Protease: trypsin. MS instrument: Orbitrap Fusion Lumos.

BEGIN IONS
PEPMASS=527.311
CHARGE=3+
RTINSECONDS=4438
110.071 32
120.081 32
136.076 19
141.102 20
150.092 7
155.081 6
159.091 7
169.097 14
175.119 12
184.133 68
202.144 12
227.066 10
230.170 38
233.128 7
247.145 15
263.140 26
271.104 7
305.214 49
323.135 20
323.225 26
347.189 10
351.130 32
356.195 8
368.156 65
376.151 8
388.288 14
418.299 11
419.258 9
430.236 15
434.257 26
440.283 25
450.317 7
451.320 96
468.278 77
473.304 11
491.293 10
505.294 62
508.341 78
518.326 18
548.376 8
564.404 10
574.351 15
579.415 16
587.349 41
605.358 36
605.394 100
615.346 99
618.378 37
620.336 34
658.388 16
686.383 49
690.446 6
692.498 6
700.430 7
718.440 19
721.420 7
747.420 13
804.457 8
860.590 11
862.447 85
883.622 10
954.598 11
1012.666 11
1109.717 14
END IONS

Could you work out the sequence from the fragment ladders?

The 3+ precursor at m/z 527.311 corresponds to a neutral mass of 1578.911 Da.

y-ion series, C-terminus onward, starting at 19.018 (water plus a proton):
y1 451.320: +432.302 = K(+304.21)
y2 508.341: +57.021 = G
y3 605.394: +97.053 = P
What is left from the last y ion to MH+: 974.52 = a gap, not read here

From the N-terminus, the b series, with one proton (1.007) as its origin:
b1 434.257: +433.250 = E with the terminal +304.21
b2 505.294: +71.037 = A
b3 618.378: +113.084 = L/I
b4 747.420: +129.042 = E
b5 862.447: +115.027 = D

From b 862.447, y 605.394 and the neutral mass: 113.08 = L/I

The matched sequence, [TMTpro]-EAIEDLPGK[TMTpro], has a theoretical mass of 1578.911 Da. Note that the steps do not separate L from I.

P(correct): 99%
Peak labels: 451.320 y1 | 508.341 y2 | 605.394 y3 | 434.257 b1 | 505.294 b2 | 618.378 b3 | 747.420 b4 | 862.447 b5 | 305.214 whole tag